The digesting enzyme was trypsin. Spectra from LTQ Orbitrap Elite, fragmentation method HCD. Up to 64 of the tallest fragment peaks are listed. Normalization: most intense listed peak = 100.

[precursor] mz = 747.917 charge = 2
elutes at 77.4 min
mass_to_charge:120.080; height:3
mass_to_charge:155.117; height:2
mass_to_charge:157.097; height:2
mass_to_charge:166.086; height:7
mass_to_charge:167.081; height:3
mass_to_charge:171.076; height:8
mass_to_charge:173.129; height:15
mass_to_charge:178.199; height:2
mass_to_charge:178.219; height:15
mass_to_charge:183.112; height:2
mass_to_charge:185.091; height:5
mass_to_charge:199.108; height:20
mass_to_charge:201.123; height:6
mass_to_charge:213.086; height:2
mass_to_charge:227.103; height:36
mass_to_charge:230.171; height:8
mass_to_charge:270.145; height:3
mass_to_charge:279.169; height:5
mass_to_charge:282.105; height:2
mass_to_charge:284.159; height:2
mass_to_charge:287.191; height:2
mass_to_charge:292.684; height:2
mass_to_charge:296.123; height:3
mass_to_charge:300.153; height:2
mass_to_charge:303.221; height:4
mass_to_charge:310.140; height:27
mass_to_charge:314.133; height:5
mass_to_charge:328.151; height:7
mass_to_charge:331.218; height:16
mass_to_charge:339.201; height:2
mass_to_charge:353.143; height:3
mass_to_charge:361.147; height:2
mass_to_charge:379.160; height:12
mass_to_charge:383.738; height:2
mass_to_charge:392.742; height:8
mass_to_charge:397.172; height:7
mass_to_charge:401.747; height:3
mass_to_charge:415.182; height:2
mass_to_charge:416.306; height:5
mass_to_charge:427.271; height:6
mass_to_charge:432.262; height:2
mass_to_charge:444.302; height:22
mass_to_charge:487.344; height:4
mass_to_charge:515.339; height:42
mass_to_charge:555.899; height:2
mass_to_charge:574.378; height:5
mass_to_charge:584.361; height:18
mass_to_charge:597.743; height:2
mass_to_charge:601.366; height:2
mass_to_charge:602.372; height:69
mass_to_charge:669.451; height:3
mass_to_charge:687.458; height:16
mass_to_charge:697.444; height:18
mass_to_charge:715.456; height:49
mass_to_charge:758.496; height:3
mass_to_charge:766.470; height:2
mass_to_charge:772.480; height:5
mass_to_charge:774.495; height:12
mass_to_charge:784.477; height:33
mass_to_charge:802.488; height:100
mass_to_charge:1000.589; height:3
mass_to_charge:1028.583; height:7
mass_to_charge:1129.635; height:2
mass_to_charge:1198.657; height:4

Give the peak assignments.
166.086 = y1 +F; 279.169 = y2 +L; 331.218 = b1 +[+229.1629]-T; 444.302 = b2 +L; 515.339 = b3 +A; 602.372 = b4 +S; 715.456 = b5 +L; 802.488 = b6 +S; 1028.583 = b8 +PE; 1129.635 = b9 +T; 584.361 = b4-H2O; 697.444 = b5-H2O; 784.477 = b6-H2O; 1198.657 = b10-H2O; 303.221 = a1; 416.306 = a2; 487.344 = a3; 574.378 = a4; 687.458 = a5; 774.495 = a6; 1000.589 = a8; 157.097 = internal-SP-CO; 167.081 = internal-SP-H2O; 173.129 = internal-SL-CO; 183.112 = internal-SL-H2O; 185.091 = internal-SP; 199.108 = internal-PE-CO; 201.123 = internal-SL; 227.103 = internal-PE; 296.123 = internal-SPE-H2O; 310.140 = internal-PET-H2O; 314.133 = internal-SPE; 328.151 = internal-PET; 415.182 = internal-SPET; 120.080 = immonium F; 230.171 = whole tag

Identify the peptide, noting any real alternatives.
[+229.1629]-TLASLSPETSLF
Match confidence: 99%
Alternative assignments: none

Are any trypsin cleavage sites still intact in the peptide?
Zero.

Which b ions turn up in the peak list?
b1, b2, b3, b4, b5, b6, b8 and b9.

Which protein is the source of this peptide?
Glucose-6-phosphate isomerase (Gpi, P06745), residues 195 to 206; it is shared, with other genes numbering 1.